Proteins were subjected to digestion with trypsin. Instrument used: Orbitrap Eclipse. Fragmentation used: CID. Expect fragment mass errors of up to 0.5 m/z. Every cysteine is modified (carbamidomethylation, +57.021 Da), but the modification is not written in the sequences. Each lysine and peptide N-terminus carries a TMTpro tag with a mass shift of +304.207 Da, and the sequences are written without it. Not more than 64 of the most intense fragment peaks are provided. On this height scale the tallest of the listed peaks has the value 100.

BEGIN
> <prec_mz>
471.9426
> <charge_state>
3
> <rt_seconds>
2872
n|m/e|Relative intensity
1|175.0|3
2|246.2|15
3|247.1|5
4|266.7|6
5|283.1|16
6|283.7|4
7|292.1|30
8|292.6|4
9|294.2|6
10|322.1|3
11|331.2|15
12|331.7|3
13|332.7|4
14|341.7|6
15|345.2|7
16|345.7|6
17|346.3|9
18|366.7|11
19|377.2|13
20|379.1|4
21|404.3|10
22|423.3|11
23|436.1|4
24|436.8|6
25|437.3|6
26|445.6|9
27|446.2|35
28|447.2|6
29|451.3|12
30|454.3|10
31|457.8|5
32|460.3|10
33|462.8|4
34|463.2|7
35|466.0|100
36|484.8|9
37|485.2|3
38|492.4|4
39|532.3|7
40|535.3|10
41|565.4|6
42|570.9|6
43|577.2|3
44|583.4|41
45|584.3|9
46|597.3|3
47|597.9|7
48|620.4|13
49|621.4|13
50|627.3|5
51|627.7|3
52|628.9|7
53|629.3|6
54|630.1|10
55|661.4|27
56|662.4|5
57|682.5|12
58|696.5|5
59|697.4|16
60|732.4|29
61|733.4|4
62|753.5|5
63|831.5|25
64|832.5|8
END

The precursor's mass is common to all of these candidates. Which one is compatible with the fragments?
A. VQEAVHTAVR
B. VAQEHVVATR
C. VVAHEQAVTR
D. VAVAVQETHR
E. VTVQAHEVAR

(A)
Per candidate, the matched b and y ions number 18 for A, 8 for B, 5 for C, 3 for D and 10 for E.

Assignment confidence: 99%
What each peak is:
* 292.1 = y5^2
* 341.7 = y6^2
* 345.2 = y3
* 377.2 = y7^2
* 404.3 = b1
* 446.2 = y4
* 447.2 = y4 iso1
* 466.0 = precursor-18^3
* 484.8 = b6^2
* 532.3 = b2
* 535.3 = b7^2
* 565.4 = y5-18
* 570.9 = b8^2
* 583.4 = y5
* 584.3 = y5 iso1
* 620.4 = b9^2
* 661.4 = b3
* 662.4 = b3 iso1
* 682.5 = y6
* 732.4 = b4
* 733.4 = b4 iso1
* 753.5 = y7
* 831.5 = b5
* 832.5 = b5 iso1